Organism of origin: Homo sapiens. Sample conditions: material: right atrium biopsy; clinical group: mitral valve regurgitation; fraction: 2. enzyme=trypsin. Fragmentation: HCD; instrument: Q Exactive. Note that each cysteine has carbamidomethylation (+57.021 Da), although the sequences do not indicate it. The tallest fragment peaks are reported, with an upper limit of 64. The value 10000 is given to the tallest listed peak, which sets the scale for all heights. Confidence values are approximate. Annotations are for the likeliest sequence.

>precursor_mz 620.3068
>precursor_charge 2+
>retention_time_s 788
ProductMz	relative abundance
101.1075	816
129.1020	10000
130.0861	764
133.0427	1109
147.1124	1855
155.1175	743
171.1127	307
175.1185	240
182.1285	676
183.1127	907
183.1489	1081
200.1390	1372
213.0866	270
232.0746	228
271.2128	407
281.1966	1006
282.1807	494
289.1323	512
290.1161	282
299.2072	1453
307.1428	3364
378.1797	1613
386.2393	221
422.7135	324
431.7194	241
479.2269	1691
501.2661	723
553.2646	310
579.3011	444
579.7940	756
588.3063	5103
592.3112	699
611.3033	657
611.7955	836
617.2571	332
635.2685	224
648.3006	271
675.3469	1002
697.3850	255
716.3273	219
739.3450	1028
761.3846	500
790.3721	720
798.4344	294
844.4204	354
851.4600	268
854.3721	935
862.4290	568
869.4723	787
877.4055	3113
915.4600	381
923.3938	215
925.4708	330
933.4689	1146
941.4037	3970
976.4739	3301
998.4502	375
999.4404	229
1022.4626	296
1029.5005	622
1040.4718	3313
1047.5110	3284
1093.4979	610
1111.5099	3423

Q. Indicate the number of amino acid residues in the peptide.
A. Peptide length = 11 residues.

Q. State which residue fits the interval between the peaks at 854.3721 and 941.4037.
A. They sit 87.0316 apart, and that matches serine (S) (residue mass 87.0320).

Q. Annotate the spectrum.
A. 101.1075 -> a1 | 129.1020 -> y1-H2O | 130.0861 -> y1-NH3 | 133.0427 -> immonium C(cam) | 147.1124 -> y1 | 171.1127 -> int(AV) | 182.1285 -> b2-H2O | 183.1127 -> b2-NH3 | 200.1390 -> b2 | 232.0746 -> int(AC) | 271.2128 -> a3 | 281.1966 -> b3-H2O | 282.1807 -> b3-NH3 | 289.1323 -> y2-H2O | 290.1161 -> y2-NH3 | 299.2072 -> b3 | 307.1428 -> y2 | 378.1797 -> y3 | 386.2393 -> b4 | 422.7135 -> b8-H2O 2+ | 431.7194 -> b8 2+ | 479.2269 -> y4 | 501.2661 -> b5 | 588.3063 -> prec-CH4SO 2+ | 592.3112 -> y5 | 611.3033 -> prec-H2O 2+ | 611.7955 -> prec-NH3 2+ | 648.3006 -> b6 | 675.3469 -> y6-CH4SO | 697.3850 -> b7-CH4SO | 739.3450 -> y6 | 761.3846 -> b7 | 790.3721 -> y7-CH4SO | 798.4344 -> b8-CH4SO | 844.4204 -> b8-H2O | 854.3721 -> y7 | 862.4290 -> b8 | 869.4723 -> b9-CH4SO | 877.4055 -> y8-CH4SO | 915.4600 -> b9-H2O | 923.3938 -> y8-H2O | 933.4689 -> b9 | 941.4037 -> y8 | 976.4739 -> y9-CH4SO | 1022.4626 -> y9-H2O | 1029.5005 -> b10-CH4SO | 1040.4718 -> y9 | 1047.5110 -> y10-CH4SO | 1093.4979 -> b10 | 1111.5099 -> y10

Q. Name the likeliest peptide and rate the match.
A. KAVSDM[+15.9949]LTACK (prob. 99%)